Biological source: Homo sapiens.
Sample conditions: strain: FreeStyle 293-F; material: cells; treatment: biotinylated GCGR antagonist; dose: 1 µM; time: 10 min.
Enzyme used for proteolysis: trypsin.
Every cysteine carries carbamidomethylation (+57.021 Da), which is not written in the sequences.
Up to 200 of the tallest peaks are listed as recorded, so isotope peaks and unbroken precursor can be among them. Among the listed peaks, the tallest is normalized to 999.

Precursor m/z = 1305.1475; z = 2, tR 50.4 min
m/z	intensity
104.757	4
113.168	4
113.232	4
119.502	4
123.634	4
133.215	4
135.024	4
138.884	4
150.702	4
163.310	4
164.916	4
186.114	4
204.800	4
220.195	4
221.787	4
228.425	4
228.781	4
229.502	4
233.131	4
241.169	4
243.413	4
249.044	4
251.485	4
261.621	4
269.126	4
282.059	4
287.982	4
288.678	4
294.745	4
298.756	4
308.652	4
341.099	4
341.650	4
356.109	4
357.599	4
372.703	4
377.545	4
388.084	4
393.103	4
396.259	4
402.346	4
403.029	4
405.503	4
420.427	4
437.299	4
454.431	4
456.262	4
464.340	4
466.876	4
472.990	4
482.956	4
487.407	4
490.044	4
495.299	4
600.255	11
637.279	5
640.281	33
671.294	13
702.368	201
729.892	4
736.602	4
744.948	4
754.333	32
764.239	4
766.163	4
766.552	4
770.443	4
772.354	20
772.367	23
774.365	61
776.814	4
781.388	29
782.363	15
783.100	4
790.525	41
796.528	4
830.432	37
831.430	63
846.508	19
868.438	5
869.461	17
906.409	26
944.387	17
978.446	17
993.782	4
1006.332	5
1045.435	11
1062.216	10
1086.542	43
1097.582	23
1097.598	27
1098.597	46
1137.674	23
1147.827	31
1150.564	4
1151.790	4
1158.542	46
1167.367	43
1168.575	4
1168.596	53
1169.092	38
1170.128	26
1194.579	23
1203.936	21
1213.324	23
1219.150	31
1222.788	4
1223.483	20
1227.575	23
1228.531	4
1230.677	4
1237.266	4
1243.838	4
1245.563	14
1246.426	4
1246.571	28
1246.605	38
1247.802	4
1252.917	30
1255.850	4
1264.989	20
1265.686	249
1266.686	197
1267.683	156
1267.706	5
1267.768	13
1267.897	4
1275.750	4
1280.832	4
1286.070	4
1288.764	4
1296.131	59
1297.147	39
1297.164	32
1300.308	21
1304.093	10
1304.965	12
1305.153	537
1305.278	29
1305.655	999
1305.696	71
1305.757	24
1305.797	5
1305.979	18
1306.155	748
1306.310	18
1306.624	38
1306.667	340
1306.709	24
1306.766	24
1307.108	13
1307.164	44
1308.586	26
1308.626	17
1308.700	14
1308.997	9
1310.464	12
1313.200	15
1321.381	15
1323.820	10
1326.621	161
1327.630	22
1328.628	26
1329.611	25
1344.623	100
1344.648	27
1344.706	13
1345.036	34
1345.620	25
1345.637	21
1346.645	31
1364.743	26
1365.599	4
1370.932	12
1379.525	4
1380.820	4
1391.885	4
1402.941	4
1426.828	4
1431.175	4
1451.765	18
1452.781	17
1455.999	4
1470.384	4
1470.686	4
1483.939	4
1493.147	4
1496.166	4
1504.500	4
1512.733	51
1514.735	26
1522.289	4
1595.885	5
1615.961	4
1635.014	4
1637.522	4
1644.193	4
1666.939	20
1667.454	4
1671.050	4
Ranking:
#1 GDTPASATAGDTLSVPAPAVQPEESLK | good, 90%
Elemental formula: C111H181N29O43; Precursor mass error: -2.4 ppm; Matched intensity: 50%; Cleavages seen: 12 of 26; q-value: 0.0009; Source protein: Isoform 2 of MICOS complex subunit MIC60 (IMMT, Q16891-2); Location: 133-159; Stretches of unproven order: G1-D2, P4-A7, T8-A9, G10-D11, P16-A17, P18-V20, P22-K27
Interpreted peaks: 600.255 is b7, 702.368 is y6, 754.333 is b9-H2O, 772.354 is b9, 830.432 is y7, 944.387 is b11, 1045.435 is b12, 1097.582 is y10, 1158.542 is b13, 1168.596 is y24^2, 1169.092 is y24^2 iso1, 1219.150 is y25^2, 1245.563 is b14, 1265.686 is y12, 1266.686 is y12 iso1, 1267.683 is y12 iso2, 1296.131 is parent-H2O^2, 1305.153 is parent^2, 1305.655 is parent^2 iso1, 1326.621 is b15-H2O, 1327.630 is b15-H2O iso1, 1328.628 is b15-H2O iso2, 1344.623 is b15, 1364.743 is y13, 1451.765 is y14, 1452.781 is y14 iso1, 1512.733 is b17